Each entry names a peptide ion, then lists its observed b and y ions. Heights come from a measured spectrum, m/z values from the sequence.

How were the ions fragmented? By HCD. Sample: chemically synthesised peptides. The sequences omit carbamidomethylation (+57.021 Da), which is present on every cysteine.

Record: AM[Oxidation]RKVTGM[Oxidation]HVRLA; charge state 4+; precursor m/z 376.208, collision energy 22
m=203.139 i=60 "y2"
m=229.658 i=44 "y4++"
m=252.142 i=203 "b4++"
m=298.187 i=184 "y5++"
m=301.676 i=250 "b5++"
m=333.852 i=51 "y9+++"
m=348.841 i=463 "b9+++"
m=352.200 i=57 "b6++"
m=359.240 i=806 "y3"
m=371.705 i=716 "y6++"
m=376.550 i=630 "y10+++"
m=380.710 i=197 "b7++"
m=381.864 i=123 "b10+++"
m=400.216 i=151 "y7++"
m=428.584 i=180 "y11+++"
m=433.897 i=112 "b11+++"
m=450.740 i=968 "y8++"
m=454.228 i=114 "b8++"
m=458.309 i=1000 "y4"
m=477.595 i=402 "y12+++"
m=500.274 i=195 "y9++"
m=503.276 i=159 "b4"
m=522.758 i=389 "b9++"
m=595.367 i=224 "y5"

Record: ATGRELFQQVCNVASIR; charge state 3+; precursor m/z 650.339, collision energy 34
m=173.092 i=67 "b2"
m=175.119 i=264 "y1"
m=288.203 i=74 "y2"
m=314.674 i=17 "b6++"
m=375.235 i=151 "y3"
m=386.215 i=28 "b4"
m=388.208 i=26 "b7++"
m=410.211 i=39 "y7++"
m=446.272 i=455 "y4"
m=452.238 i=106 "b8++"
m=515.257 i=80 "b5"
m=516.267 i=121 "b9++"
m=545.341 i=172 "y5"
m=565.801 i=20 "b10++"
m=628.341 i=293 "b6"
m=659.383 i=352 "y6"
m=775.410 i=436 "b7"
m=819.414 i=1000 "y7"
m=860.452 i=33 "y14++"
m=888.962 i=46 "y15++"
m=903.468 i=373 "b8"
m=918.483 i=383 "y8"
m=939.486 i=28 "y16++"
m=1031.527 i=225 "b9"
m=1046.541 i=130 "y9"
m=1130.595 i=85 "b10"
m=1174.600 i=22 "y10"

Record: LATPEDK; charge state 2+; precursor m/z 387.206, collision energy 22
m=147.113 i=208 "y1"
m=185.128 i=568 "b2"
m=295.145 i=105 "y5++"
m=488.235 i=579 "y4"
m=589.283 i=1000 "y5"
m=660.320 i=414 "y6"

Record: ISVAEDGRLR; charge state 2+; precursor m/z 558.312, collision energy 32
m=175.119 i=559 "y1"
m=201.123 i=506 "b2"
m=288.203 i=106 "y2"
m=300.192 i=115 "b3"
m=308.680 i=222 "y5++"
m=371.229 i=89 "b4"
m=373.201 i=56 "y6++"
m=408.720 i=291 "y7++"
m=458.254 i=510 "y8++"
m=500.271 i=36 "b5"
m=501.326 i=497 "y4"
m=501.770 i=1000 "y9++"
m=615.298 i=78 "b6"
m=616.353 i=102 "y5"
m=745.395 i=112 "y6"
m=816.432 i=220 "y7"
m=828.421 i=226 "b8"
m=915.501 i=91 "y8"
m=941.505 i=183 "b9"
m=1002.533 i=118 "y9"

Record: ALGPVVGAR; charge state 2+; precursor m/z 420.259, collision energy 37
m=175.119 i=280 "y1"
m=185.128 i=251 "b2"
m=201.627 i=1 "y4++"
m=242.150 i=43 "b3"
m=246.156 i=35 "y2"
m=251.161 i=4 "y5++"
m=299.687 i=204 "y6++"
m=303.178 i=509 "y3"
m=328.198 i=13 "y7++"
m=339.203 i=4 "b4"
m=402.246 i=1000 "y4"
m=501.314 i=464 "y5"
m=598.367 i=213 "y6"
m=655.389 i=776 "y7"
m=768.473 i=21 "y8"

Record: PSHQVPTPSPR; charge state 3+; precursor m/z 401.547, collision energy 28
m=175.119 i=36 "y1"
m=185.092 i=27 "b2"
m=225.608 i=154 "b4++"
m=228.632 i=178 "y4++"
m=272.172 i=63 "y2"
m=275.143 i=161 "b5++"
m=322.151 i=57 "b3"
m=323.669 i=112 "b6++"
m=327.682 i=116 "y6++"
m=359.204 i=77 "y3"
m=374.193 i=49 "b7++"
m=450.210 i=347 "b4"
m=456.257 i=1000 "y4"
m=549.278 i=297 "b5"
m=557.304 i=103 "y5"
m=646.331 i=11 "b6"
m=654.357 i=375 "y6"
m=747.378 i=14 "b7"

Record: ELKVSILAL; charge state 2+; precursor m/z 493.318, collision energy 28
m=132.102 i=1000 "y1"
m=203.139 i=855 "y2"
m=670.413 i=316 "b6"
m=783.497 i=430 "b7"
m=854.535 i=330 "b8"

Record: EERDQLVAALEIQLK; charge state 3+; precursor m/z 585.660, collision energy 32
m=147.113 i=86 "y1"
m=260.197 i=95 "y2"
m=329.643 i=36 "b5++"
m=372.237 i=86 "y6++"
m=386.185 i=111 "b6++"
m=388.255 i=179 "y3"
m=435.719 i=116 "b7++"
m=471.238 i=80 "b8++"
m=501.340 i=276 "y4"
m=506.757 i=25 "b9++"
m=530.221 i=64 "b4"
m=630.382 i=521 "y5"
m=658.279 i=477 "b5"
m=684.362 i=109 "b12++"
m=771.363 i=1000 "b6"
m=814.503 i=469 "y7"
m=870.432 i=326 "b7"
m=885.540 i=836 "y8"
m=941.469 i=198 "b8"
m=984.609 i=114 "y9"
m=1012.506 i=205 "b9"

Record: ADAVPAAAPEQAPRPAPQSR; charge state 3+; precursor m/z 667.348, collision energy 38
m=175.119 i=72 "y1"
m=187.071 i=193 "b2"
m=258.108 i=498 "b3"
m=262.151 i=14 "y2"
m=357.177 i=31 "b4"
m=454.757 i=21 "y8++"
m=487.262 i=24 "y4"
m=490.275 i=19 "y9++"
m=554.305 i=82 "y10++"
m=618.826 i=14 "y11++"
m=655.352 i=72 "y6"
m=667.341 i=341 "b8"
m=667.352 i=341 "y12++"
m=702.871 i=149 "y13++"
m=738.389 i=247 "y14++"
m=773.908 i=220 "y15++"
m=822.434 i=1000 "y16++"
m=908.506 i=12 "y8"
m=1333.697 i=14 "y12"

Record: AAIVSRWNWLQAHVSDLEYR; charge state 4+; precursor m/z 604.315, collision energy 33
m=143.081 i=285 "b2"
m=175.119 i=165 "y1"
m=256.166 i=167 "b3"
m=338.182 i=505 "y2"
m=467.225 i=25 "y3"
m=509.751 i=281 "y8++"
m=544.271 i=39 "y13+++"
m=545.270 i=88 "y9++"
m=580.309 i=334 "y4"
m=609.299 i=86 "y10++"
m=658.331 i=36 "y15+++"
m=663.359 i=24 "b11++"
m=665.841 i=108 "y11++"
m=687.341 i=628 "y16+++"
m=695.336 i=135 "y5"
m=720.364 i=938 "y17+++"
m=758.059 i=462 "y18+++"
m=758.881 i=53 "y12++"
m=781.738 i=98 "y19+++"
m=782.368 i=1000 "y6"
m=881.436 i=661 "y7"
m=898.489 i=75 "b8"
m=974.513 i=27 "b17++"
m=1018.495 i=313 "y8"
m=1089.532 i=257 "y9"
m=1217.591 i=115 "y10"

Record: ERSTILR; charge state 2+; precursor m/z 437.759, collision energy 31
m=175.119 i=1000 "y1"
m=286.151 i=103 "b2"
m=288.203 i=167 "y2"
m=373.183 i=75 "b3"
m=373.238 i=908 "y6++"
m=401.287 i=94 "y3"
m=474.231 i=57 "b4"
m=502.335 i=109 "y4"
m=587.315 i=353 "b5"
m=589.367 i=538 "y5"
m=700.399 i=351 "b6"

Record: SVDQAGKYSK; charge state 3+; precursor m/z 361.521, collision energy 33
m=147.113 i=465 "y1"
m=187.108 i=326 "b2"
m=199.108 i=47 "y3++"
m=234.145 i=438 "y2"
m=291.666 i=58 "y5++"
m=302.135 i=17 "b3"
m=327.184 i=95 "y6++"
m=391.214 i=39 "y7++"
m=397.208 i=682 "y3"
m=448.727 i=159 "y8++"
m=525.303 i=100 "y4"
m=582.325 i=549 "y5"
m=653.362 i=1000 "y6"
m=896.447 i=87 "y8"

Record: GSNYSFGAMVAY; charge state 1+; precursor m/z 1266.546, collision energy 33
m=182.081 i=223 "y1"
m=253.118 i=307 "y2"
m=259.104 i=421 "b3"
m=422.167 i=926 "b4"
m=509.199 i=440 "b5"
m=656.267 i=540 "b6"
m=713.289 i=264 "b7"
m=784.326 i=1000 "b8"
m=915.367 i=646 "b9"
m=1014.435 i=310 "b10"

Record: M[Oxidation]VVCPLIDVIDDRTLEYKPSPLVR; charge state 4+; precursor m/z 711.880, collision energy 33
m=175.119 i=110 "y1"
m=242.666 i=27 "y4++"
m=247.111 i=559 "b2"
m=334.708 i=156 "y6++"
m=346.180 i=609 "b3"
m=398.756 i=64 "y7++"
m=480.287 i=46 "y8++"
m=484.324 i=116 "y4"
m=486.952 i=23 "y12+++"
m=506.210 i=119 "b4"
m=525.295 i=41 "y13+++"
m=571.356 i=62 "y5"
m=603.263 i=18 "b5"
m=634.355 i=51 "y16+++"
m=668.409 i=1000 "y6"
m=672.697 i=43 "y17+++"
m=710.392 i=49 "y18+++"
m=716.347 i=60 "b6"
m=729.925 i=110 "y12++"
m=748.086 i=71 "y19+++"
m=780.437 i=638 "y20+++"
m=787.438 i=210 "y13++"
m=796.504 i=37 "y7"
m=829.431 i=31 "b7"
m=833.781 i=377 "y21+++"
m=844.952 i=123 "y14++"
m=866.804 i=24 "y22+++"
m=901.494 i=196 "y15++"
m=944.458 i=31 "b8"
m=951.028 i=178 "y16++"
m=959.567 i=46 "y8"
m=1008.542 i=529 "y17++"
m=1065.084 i=396 "y18++"
m=1121.626 i=116 "y19++"
m=1170.152 i=366 "y20++"